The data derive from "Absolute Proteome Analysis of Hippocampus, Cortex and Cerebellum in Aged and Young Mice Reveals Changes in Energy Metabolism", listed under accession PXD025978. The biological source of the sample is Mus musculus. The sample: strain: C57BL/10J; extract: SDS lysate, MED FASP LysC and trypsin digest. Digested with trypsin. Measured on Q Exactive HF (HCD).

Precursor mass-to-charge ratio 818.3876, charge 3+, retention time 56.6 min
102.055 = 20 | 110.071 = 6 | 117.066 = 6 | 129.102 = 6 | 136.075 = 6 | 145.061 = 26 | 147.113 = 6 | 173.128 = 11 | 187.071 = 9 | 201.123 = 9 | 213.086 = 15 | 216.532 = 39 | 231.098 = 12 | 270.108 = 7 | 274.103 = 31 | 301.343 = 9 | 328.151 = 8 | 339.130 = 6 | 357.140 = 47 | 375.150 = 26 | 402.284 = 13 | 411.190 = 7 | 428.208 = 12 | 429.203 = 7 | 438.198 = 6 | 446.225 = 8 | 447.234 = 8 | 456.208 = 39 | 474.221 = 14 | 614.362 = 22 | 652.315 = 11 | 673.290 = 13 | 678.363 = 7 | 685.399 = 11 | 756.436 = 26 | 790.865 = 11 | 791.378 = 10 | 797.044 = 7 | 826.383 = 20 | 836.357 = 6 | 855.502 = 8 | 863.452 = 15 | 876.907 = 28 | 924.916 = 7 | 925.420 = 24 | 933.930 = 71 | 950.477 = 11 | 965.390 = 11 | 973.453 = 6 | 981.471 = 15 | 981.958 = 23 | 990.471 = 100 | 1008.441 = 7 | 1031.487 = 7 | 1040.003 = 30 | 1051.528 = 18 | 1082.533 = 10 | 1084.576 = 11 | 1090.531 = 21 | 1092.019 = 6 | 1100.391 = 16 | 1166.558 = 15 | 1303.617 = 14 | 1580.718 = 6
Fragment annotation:
y_1 +K	147.113
y_4 +WGG	447.234
y_7 +PYR	863.452
y_8 +S	950.477
y_9 +T	1051.528
y_10 +D	1166.558
y_11 +H	1303.617
y_11 2+	652.315
y_13 +NY	1580.718
y_13 2+	790.865
y_14 2+ +A	826.383
y_15 2+ +T	876.907
y_16 2+ +N	933.930
y_17 2+ +I	990.471
y_18 2+ +V	1040.003
y_19 2+ +T	1090.531
b_2 +SG	145.061
b_3 +E	274.103
b_4 +T	375.150
b_5 +V	474.221
y_1-H2O	129.102
y_16-H2O 2+	924.916
y_16-NH3 2+	925.420
y_17-H2O 2+	981.471
y_17-NH3 2+	981.958
y_18-NH3 2+	1031.487
b_4-H2O	357.140
b_5-H2O	456.208
a_2	117.066
a_5	446.225
TV-CO internal	173.128
GE internal	187.071
TV internal	201.123
ET-H2O internal	213.086
ET internal	231.098
immonium E	102.055
immonium H	110.071
immonium Y	136.075
Peptide call: SGETVINTANYHDTSPYRWGGK (99%)
Mods: none
Calculated mass: 2452.1408 Da
Mass error: +0.1 ppm
Share of listed intensity explained: 72%
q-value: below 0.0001
Protein: Adhesion G protein-coupled receptor L1 (Adgrl1, Q80TR1)
Position in protein: 239-260
Neutral mass: 2452.141 Da
Residues the ladder does not order: S1-G2, N10-Y11, P16-R18, W19-G21